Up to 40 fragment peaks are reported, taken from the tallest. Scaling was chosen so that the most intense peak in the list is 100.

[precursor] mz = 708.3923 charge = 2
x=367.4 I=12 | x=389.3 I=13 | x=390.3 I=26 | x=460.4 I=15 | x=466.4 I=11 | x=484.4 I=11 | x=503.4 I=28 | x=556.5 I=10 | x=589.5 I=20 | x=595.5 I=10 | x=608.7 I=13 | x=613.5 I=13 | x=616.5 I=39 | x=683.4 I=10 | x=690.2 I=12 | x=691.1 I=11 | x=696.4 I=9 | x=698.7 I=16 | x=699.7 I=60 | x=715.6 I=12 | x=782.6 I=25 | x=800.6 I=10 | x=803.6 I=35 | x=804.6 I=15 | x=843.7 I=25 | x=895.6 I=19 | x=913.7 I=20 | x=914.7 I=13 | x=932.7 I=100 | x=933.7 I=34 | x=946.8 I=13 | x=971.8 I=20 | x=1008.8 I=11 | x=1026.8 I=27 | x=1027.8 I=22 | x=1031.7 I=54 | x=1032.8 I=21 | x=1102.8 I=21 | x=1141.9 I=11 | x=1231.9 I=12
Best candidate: LASLVEVDEATLR [0.99]
Monoisotopic mass: 1414.7668 Da
Share of listed intensity explained: 55%
Bond coverage: 7 of 12
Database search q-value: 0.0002
Protein match: Eukaryotic translation initiation factor 3 subunit L (SELMODRAFT_146079, D8RD49)
Protein positions: 450-462
Neutral mass: 1414.770 Da
Stretches of unproven order: L1-A2, S3-L4, V7-D8, T11-R13
Fragment assignments: 367.4 b4-H2O | 389.3 y3 | 460.4 y4 | 466.4 b5-H2O | 484.4 b5 | 589.5 y5 | 595.5 b6-H2O | 613.5 b6 | 616.5 y11++ | 699.7 p-H2O++ | 803.6 y7 | 804.6 y7 13C | 932.7 y8 | 933.7 y8 13C | 1031.7 y9 | 1032.8 y9 13C | 1231.9 y11

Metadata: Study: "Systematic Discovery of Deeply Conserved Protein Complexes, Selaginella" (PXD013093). Origin (species): Selaginella moellendorffii. Experimental condition: run type: fraction series; material: green tissue; extract: native protein extract, size exclusion chromatography; fraction: SEC fraction 04. Digestion: trypsin. Instrument: Orbitrap Fusion Lumos. Fragment masses are of low resolution, good to about 0.5 m/z.